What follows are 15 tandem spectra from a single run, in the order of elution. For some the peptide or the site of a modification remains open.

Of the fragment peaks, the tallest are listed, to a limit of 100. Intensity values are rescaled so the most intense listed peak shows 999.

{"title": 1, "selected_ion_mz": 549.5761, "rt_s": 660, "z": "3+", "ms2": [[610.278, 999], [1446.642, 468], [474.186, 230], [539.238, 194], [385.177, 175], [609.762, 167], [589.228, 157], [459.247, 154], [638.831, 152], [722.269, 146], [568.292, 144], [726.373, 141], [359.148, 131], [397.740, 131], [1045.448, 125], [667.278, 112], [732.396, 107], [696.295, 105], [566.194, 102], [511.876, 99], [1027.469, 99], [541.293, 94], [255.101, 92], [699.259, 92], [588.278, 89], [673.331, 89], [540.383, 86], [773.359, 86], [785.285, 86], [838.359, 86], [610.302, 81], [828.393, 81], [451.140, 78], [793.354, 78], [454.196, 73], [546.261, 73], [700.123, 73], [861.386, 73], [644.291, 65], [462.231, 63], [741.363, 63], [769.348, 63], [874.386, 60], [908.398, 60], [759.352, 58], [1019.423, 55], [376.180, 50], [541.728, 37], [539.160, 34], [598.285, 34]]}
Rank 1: EAIDRSDSYAYDNK [0.99]
Bonds covered: 8 of 13
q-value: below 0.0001
Ions assigned: {"y3-NH3": 359.148, "y3": 376.180, "b7-H2O++": 385.177, "y4": 539.238, "y10++": 609.762, "y5": 610.278, "y11++": 667.278, "y13++": 759.352, "b7-H2O": 769.348, "y6": 773.359, "b8": 874.386, "b9-H2O": 1019.423, "y12": 1446.642}

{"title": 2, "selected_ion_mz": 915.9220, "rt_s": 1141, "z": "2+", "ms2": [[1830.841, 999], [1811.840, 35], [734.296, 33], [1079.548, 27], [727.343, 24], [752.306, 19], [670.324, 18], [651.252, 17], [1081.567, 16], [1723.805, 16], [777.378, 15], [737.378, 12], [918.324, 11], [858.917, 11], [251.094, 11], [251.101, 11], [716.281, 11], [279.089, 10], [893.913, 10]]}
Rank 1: DYVDGTTPSGTAAYEKR [0.60]
Ions assigned: {"a2": 251.101, "b6": 651.252, "y14++": 727.343, "b7-H2O": 734.296, "b7": 752.306, "y10": 1079.548, "prec": 1830.841}

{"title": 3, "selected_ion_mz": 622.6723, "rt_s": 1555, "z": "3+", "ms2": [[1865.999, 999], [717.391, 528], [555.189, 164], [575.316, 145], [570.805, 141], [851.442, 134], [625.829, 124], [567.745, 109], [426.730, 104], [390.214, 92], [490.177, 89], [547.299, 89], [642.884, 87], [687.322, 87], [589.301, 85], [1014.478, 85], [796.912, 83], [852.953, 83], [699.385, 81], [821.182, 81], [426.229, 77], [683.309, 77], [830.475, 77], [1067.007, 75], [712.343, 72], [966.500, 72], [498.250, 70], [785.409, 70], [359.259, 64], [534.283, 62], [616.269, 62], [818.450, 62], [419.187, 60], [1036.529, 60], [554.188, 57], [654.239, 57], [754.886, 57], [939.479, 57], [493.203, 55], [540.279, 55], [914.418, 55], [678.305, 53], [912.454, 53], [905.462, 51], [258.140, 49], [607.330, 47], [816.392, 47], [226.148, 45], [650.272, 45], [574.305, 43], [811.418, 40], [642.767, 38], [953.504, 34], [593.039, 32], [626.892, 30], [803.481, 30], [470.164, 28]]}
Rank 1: KPASYAVIANPHEEIVK [0.90]
Bonds covered: 6 of 16
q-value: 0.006
Ions assigned: {"b2": 226.148, "y3": 359.259, "internal PASY": 419.187, "y7++": 426.229, "y10++": 575.316, "b7-H2O": 699.385, "b7": 717.391, "y14++": 785.409, "b8": 830.475, "b16-H2O++": 851.442, "y9": 1036.529, "prec": 1865.999}

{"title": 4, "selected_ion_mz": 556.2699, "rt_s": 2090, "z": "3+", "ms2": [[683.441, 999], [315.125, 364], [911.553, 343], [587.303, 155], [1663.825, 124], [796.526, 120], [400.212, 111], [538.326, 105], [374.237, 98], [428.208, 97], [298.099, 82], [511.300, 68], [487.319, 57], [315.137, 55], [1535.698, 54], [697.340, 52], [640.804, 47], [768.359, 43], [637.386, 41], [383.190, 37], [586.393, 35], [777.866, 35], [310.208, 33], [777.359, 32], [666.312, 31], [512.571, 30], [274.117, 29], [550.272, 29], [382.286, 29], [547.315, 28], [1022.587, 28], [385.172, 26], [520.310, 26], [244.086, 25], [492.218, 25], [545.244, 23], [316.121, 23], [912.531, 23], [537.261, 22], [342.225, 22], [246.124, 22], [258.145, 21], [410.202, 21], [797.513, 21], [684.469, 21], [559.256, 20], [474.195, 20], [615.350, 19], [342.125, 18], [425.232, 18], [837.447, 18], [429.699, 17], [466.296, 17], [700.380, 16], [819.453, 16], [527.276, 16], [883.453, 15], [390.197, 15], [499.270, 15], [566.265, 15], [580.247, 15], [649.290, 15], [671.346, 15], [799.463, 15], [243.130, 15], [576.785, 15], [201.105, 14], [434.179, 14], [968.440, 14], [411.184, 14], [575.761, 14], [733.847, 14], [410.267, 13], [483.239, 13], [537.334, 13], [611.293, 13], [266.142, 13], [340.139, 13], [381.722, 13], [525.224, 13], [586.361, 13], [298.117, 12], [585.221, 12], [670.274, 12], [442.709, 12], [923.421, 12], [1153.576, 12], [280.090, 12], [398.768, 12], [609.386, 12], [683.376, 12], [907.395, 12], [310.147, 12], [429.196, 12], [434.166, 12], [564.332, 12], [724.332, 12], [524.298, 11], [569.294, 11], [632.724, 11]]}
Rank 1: LC[+57.0215]IEANEHLPEDVK [0.90]
Bonds covered: 6 of 13
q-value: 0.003
Ions assigned: {"a2": 246.124, "b2": 274.117, "prec-H2O+++": 550.272, "y5-H2O": 569.294, "y5": 587.303, "y11++": 640.804, "y12++": 697.340, "y6": 700.380, "y13-H2O++": 768.359, "y13++": 777.359, "y13++ 13C": 777.866, "y7": 837.447, "y13-H2O": 1535.698}

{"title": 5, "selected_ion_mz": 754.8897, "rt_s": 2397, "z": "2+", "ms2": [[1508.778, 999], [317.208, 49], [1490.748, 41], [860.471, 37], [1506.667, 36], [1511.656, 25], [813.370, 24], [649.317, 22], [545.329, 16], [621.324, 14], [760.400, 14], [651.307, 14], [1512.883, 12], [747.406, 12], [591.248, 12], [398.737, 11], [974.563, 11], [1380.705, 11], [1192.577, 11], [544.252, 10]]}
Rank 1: KYDEISIDEVVAK [0.90]
Bonds covered: 4 of 12
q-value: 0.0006
Ions assigned: {"y5": 545.329, "a5": 621.324, "b5": 649.317, "y8": 860.471, "b10": 1192.577, "y12": 1380.705, "prec": 1508.778}

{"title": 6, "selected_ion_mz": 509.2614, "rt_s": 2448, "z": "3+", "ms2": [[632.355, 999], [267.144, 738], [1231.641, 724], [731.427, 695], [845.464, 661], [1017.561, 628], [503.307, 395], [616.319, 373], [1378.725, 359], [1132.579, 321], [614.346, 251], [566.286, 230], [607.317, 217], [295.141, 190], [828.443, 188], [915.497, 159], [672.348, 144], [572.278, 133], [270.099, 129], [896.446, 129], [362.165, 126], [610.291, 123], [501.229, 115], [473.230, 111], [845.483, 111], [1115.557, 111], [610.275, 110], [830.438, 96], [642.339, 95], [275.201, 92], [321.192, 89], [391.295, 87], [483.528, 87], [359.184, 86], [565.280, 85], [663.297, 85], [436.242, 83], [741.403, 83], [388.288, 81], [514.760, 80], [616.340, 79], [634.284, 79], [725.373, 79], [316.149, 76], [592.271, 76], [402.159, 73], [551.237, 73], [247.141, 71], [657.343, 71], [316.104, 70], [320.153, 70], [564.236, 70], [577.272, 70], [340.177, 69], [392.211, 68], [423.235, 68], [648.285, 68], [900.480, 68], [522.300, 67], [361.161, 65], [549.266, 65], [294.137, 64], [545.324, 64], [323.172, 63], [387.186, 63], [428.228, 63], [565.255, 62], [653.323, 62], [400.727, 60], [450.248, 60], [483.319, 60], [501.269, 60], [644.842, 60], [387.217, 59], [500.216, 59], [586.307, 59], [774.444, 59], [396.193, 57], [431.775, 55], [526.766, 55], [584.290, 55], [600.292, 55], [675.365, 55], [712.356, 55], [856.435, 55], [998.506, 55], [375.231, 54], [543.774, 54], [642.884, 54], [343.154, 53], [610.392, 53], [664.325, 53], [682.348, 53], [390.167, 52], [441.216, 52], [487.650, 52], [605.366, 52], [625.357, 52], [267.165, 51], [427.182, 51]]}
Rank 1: FFVDTANVEDIKK [0.99]
Bonds covered: 11 of 12
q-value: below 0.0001
Ions assigned: {"internal FV": 247.141, "a2": 267.144, "y2": 275.201, "b2": 295.141, "internal VDT": 316.149, "internal VDTA": 387.186, "y3": 388.288, "internal DTAN": 402.159, "y7++": 423.235, "y8-NH3++": 450.248, "y4": 503.307, "b5-H2O": 592.271, "y11-H2O++": 607.317, "b5": 610.291, "y5-H2O": 614.346, "y11++": 616.340, "y5": 632.355, "b6-H2O": 663.297, "y6": 731.427, "y7-NH3": 828.443, "y7": 845.464, "y9": 1017.561, "y10-NH3": 1115.557, "y10": 1132.579, "y11": 1231.641, "y12": 1378.725}

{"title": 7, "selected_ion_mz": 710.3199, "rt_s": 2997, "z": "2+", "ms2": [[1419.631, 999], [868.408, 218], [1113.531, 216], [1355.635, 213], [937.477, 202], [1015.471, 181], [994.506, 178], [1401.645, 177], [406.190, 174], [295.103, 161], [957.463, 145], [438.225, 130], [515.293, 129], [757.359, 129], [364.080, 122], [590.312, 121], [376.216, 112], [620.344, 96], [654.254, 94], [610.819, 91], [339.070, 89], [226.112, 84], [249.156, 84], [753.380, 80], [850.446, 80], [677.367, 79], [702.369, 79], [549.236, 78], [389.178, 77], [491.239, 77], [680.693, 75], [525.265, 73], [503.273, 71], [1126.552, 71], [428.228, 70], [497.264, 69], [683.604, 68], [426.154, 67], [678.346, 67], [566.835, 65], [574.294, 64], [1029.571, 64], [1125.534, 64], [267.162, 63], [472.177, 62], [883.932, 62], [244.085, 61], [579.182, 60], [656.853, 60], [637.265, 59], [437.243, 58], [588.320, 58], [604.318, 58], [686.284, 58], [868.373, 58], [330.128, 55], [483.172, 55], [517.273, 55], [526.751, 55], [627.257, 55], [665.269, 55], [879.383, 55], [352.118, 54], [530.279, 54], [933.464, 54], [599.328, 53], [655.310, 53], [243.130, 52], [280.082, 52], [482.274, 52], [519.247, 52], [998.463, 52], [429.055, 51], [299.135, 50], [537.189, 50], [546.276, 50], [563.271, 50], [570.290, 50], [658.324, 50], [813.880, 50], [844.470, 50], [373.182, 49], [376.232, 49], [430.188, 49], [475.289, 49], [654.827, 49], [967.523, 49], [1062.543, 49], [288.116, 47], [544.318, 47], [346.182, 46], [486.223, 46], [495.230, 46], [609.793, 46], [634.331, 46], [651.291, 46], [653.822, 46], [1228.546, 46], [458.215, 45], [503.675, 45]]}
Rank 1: FM[+15.9949]MGPYGC[+57.0215]LVTK [0.70] or FMM[+15.9949]GPYGC[+57.0215]LVTK [0.20]
Same sequence; the site is what is uncertain.
Ions assigned, taking the likeliest candidate: {"b3": 426.154, "b4": 483.172, "y10++": 563.271, "y5": 620.344, "y6": 677.367, "y8": 937.477, "y9": 994.506, "y10": 1125.534}

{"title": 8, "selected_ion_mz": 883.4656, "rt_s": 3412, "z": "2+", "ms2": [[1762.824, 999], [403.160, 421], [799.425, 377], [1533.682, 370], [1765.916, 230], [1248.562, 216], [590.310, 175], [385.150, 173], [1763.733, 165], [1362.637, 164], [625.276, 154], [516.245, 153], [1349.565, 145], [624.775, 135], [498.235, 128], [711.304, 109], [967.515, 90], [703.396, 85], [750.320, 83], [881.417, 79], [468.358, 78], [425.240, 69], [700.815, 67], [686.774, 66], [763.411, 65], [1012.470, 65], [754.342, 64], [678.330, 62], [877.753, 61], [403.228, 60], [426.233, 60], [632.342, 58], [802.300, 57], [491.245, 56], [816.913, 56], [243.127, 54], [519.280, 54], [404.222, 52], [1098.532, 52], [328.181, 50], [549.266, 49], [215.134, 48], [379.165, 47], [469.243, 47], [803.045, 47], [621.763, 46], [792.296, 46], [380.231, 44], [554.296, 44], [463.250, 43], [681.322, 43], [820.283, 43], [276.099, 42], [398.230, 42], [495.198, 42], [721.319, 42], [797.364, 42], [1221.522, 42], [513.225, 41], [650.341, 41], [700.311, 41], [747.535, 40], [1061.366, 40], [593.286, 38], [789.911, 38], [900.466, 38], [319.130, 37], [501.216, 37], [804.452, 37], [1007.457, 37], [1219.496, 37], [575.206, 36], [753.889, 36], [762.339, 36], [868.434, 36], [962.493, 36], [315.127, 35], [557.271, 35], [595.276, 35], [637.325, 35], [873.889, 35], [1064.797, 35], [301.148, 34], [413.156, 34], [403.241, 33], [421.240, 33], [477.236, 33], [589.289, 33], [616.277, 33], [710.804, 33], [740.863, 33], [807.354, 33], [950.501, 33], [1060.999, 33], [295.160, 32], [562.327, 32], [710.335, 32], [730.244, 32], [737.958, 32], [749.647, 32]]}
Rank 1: LVDYVITYPANEQLK [0.90]
Bonds covered: 6 of 14
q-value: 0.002
Ions assigned: {"b3": 328.181, "a4": 463.250, "b4": 491.245, "b5": 590.310, "b6": 703.396, "y7": 799.425, "b7": 804.452, "y8": 962.493, "b8": 967.515, "prec": 1765.916}

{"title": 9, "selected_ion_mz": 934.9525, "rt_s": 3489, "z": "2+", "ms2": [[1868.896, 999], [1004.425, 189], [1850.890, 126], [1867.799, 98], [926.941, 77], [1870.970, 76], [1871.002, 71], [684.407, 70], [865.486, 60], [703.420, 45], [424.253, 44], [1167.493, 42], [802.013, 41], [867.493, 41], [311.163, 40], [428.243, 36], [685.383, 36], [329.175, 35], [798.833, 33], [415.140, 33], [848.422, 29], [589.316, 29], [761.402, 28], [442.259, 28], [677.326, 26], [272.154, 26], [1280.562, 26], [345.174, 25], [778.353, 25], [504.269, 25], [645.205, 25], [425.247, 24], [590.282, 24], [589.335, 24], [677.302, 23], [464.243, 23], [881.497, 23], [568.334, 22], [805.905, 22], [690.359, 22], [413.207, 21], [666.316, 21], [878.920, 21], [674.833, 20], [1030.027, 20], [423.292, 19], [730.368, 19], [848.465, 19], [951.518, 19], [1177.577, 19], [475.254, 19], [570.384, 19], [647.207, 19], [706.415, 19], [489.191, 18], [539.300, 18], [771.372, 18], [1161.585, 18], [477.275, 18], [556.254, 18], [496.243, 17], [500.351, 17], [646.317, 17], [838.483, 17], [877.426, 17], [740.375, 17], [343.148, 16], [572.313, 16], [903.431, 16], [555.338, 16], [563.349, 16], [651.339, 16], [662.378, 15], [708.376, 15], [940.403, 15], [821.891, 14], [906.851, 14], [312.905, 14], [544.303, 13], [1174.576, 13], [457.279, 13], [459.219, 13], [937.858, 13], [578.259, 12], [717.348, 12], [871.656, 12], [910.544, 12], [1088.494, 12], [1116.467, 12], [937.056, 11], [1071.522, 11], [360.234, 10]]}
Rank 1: NLTLFLYPDDSDDKGR [0.99]
Bonds covered: 8 of 15
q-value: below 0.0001
Ions assigned: {"y3": 360.234, "b4-H2O": 424.253, "b4-NH3": 425.247, "b4": 442.259, "y4": 475.254, "b5-NH3": 572.313, "b5": 589.335, "y5": 590.282, "y6": 677.326, "b6-H2O": 684.407, "b6-NH3": 685.383, "b7-NH3": 848.465, "b7": 865.486, "y9": 1004.425, "y10": 1167.493, "b10-H2O": 1174.576, "y11": 1280.562, "prec": 1868.896}

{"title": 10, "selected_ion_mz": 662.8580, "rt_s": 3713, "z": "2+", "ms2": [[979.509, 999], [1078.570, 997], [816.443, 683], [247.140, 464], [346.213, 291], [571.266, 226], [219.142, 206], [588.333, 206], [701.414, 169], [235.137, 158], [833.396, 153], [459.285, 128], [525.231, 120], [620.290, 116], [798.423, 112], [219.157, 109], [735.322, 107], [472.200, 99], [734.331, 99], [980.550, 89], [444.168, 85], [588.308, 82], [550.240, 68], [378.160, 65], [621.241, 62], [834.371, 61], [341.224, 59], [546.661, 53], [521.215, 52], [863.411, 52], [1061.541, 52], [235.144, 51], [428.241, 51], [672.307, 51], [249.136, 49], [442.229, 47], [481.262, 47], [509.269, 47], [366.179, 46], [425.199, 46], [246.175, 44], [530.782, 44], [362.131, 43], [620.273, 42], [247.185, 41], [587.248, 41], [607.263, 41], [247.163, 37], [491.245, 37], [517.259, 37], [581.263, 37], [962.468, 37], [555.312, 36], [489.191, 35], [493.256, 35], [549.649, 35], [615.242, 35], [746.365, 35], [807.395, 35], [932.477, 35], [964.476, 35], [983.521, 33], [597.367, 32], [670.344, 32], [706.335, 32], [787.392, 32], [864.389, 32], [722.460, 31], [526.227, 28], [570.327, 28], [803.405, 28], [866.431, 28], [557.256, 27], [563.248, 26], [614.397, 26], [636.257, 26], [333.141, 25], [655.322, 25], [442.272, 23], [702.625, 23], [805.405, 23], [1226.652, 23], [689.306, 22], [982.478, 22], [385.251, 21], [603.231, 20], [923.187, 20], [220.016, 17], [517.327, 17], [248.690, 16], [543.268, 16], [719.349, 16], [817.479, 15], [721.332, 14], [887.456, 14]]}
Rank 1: VFVYDIENVVK [0.99]
Bonds covered: 6 of 10
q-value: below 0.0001
Ions assigned: {"b2": 247.140, "b3": 346.213, "internal ENVV": 442.229, "y4-NH3": 442.272, "y4": 459.285, "internal DIEN": 472.200, "y8-H2O++": 481.262, "internal VYDI": 491.245, "b4": 509.269, "internal FVYD": 525.231, "y9-H2O++": 530.782, "y5-H2O": 570.327, "y5": 588.333, "y6": 701.414, "y7-H2O": 798.423, "y7": 816.443, "b7": 866.431, "b8-H2O": 962.468, "y8": 979.509, "b9-H2O": 1061.541, "y9": 1078.570}

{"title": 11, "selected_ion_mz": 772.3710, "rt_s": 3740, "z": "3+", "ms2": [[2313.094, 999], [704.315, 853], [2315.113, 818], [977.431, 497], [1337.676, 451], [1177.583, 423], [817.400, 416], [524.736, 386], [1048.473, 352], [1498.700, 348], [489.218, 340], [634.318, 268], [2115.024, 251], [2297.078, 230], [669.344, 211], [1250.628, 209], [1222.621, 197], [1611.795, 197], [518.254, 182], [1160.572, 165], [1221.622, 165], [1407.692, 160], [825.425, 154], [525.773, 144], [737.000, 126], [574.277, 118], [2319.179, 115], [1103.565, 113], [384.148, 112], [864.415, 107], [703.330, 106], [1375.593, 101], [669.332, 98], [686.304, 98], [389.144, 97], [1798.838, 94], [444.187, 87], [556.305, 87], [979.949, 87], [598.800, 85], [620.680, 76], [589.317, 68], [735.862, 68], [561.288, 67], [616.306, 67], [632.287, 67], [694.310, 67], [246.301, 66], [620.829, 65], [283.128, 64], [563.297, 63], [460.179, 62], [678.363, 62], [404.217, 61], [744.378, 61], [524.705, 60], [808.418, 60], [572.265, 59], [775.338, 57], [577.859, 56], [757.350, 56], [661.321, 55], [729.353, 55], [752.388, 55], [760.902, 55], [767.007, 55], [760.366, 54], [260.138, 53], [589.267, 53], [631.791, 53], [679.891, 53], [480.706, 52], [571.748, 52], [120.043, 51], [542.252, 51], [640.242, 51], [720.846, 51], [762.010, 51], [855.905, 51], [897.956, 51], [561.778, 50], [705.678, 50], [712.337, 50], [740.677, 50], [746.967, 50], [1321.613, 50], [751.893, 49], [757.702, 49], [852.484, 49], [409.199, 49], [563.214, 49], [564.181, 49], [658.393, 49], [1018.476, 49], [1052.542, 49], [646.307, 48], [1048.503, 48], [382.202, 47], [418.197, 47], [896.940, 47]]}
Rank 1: EAGGFLHLINSGAAC[+57.0215]LDANGEAK [0.99]
Bonds covered: 12 of 22
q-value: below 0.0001
Ions assigned: {"internal C[+57.0215]LD": 389.144, "y4": 404.217, "y8++": 409.199, "b5-H2O": 444.187, "y9-NH3++": 480.706, "y9++": 489.218, "y5": 518.254, "y10++": 524.736, "b11-H2O++": 561.288, "b11-NH3++": 561.778, "y6-NH3": 572.265, "b12++": 598.800, "y13++": 632.287, "b13++": 634.318, "b14-NH3++": 661.321, "y7-H2O": 686.304, "y7": 704.315, "y21+++": 705.678, "b7": 712.337, "y22+++": 729.353, "y8": 817.400, "b8": 825.425, "y9": 977.431, "y10": 1048.473, "b10": 1052.542, "b13-NH3": 1250.628, "b15": 1498.700, "b16": 1611.795, "y21": 2115.024}

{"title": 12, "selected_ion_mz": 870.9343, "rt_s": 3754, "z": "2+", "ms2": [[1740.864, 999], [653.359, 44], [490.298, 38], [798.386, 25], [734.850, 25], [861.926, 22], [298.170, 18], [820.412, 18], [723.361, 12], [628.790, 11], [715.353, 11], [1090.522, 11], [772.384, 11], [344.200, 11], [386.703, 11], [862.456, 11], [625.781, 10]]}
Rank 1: TPVMDGLMKDYPFVK [0.60]
Ions assigned: {"y4": 490.298, "y5": 653.359, "y14++": 820.412, "prec-H2O++": 861.926, "prec": 1740.864}

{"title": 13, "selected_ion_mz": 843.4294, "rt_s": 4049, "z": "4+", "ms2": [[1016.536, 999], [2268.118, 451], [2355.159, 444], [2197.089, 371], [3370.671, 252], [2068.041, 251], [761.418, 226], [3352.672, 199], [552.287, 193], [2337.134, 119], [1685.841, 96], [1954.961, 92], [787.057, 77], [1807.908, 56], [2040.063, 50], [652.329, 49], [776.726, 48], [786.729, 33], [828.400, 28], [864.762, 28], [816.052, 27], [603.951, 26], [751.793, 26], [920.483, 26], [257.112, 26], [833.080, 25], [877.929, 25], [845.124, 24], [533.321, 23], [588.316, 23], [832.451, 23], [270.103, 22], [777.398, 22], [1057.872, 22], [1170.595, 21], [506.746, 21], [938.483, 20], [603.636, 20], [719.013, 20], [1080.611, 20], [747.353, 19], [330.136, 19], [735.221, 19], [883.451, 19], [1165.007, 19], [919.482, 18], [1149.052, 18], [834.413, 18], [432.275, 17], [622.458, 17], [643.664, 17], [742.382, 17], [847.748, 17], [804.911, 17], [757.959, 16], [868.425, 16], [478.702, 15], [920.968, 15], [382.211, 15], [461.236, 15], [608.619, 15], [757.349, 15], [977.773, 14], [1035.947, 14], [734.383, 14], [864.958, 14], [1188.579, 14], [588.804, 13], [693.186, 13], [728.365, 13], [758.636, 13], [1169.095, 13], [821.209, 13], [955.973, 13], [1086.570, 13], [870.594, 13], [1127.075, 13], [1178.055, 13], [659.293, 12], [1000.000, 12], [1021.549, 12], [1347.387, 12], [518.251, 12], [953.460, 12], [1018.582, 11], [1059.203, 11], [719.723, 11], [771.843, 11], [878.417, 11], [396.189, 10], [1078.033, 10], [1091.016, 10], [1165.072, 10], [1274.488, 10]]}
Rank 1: TVVLGIRPEDIHDSQM[+15.9949]FIEASPSAPMTSVVK [0.90]
Bonds covered: 12 of 30
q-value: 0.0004
Ions assigned: {"y4": 432.275, "internal FIEA": 461.236, "y5": 533.321, "y11++": 552.287, "y13++": 652.329, "y7": 761.418, "y8": 832.451, "y9": 919.482, "y10": 1016.536, "b10": 1080.611, "b21-H2O++": 1169.095, "b21++": 1178.055, "prec++": 1685.841, "b16": 1807.908, "b17": 1954.961, "b18": 2068.041, "b19": 2197.089, "b20": 2268.118, "b21-H2O": 2337.134, "b21": 2355.159, "prec": 3370.671}

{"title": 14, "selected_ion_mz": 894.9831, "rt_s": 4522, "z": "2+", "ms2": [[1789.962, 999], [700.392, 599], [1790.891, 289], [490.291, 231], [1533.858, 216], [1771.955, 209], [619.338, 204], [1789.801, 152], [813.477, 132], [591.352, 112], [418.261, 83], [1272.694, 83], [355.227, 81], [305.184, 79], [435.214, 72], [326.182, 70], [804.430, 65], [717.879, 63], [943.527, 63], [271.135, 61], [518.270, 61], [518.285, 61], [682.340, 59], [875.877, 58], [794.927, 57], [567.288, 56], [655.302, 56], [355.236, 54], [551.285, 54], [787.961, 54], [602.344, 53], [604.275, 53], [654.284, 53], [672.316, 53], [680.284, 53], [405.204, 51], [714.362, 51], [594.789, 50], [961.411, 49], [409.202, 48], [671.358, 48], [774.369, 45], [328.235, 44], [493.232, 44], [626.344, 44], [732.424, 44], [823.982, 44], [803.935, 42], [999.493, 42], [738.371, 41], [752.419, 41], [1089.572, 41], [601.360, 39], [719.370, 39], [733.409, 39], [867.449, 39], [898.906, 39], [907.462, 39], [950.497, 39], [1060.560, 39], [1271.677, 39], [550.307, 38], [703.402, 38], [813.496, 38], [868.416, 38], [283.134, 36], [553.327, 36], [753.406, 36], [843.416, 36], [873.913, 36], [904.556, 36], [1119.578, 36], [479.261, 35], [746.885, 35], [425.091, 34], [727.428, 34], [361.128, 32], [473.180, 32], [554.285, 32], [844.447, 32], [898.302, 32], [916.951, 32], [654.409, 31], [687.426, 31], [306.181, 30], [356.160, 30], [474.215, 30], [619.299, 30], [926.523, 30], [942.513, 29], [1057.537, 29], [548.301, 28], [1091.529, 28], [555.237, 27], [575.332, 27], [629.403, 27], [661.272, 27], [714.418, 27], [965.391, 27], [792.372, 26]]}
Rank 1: IALGYTLDEIPNAITGK [0.99]
Bonds covered: 9 of 16
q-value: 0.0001
Ions assigned: {"y3": 305.184, "b4": 355.236, "y4": 418.261, "b5": 518.285, "internal PNAITG": 554.285, "b6": 619.338, "y7": 700.392, "b7-H2O": 714.418, "y13++": 717.879, "b7": 732.424, "y8": 813.477, "y9": 942.513, "y10": 1057.537, "b10": 1089.572, "y12": 1271.677}

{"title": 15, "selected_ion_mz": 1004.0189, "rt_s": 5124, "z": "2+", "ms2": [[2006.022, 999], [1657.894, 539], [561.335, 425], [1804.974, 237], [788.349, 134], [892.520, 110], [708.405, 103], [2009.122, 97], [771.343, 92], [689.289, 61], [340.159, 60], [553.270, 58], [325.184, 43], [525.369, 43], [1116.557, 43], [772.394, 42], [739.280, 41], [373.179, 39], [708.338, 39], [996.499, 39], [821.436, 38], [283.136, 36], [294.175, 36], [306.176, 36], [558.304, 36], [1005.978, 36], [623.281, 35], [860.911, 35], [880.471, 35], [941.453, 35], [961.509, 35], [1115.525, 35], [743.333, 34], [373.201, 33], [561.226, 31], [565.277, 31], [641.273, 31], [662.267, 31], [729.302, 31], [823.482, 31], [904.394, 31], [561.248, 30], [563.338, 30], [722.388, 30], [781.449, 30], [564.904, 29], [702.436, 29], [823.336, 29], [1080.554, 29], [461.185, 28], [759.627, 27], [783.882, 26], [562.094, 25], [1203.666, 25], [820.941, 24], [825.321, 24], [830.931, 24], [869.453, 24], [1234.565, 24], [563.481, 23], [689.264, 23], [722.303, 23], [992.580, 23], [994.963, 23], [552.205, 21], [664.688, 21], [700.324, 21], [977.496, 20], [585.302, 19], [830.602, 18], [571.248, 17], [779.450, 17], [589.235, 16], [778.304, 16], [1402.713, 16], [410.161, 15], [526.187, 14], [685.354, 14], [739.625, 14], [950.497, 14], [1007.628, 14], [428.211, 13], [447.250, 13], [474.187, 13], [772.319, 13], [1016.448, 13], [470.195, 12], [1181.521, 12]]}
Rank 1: SDFPNQVNNVIAFPGIFK [0.99]
Bonds covered: 10 of 17
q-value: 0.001
Ions assigned: {"internal PNQ": 340.159, "internal PNQVN": 553.270, "b5": 561.226, "y5": 561.335, "b6": 689.289, "y6": 708.405, "b7-NH3": 771.343, "y7": 779.450, "b7": 788.349, "y15-NH3++": 820.941, "y15-NH3++ 13C": 821.436, "y8": 892.520, "b9": 1016.448, "b10": 1115.525, "y15": 1657.894, "y16": 1804.974}

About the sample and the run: Protein digestion was performed with trypsin.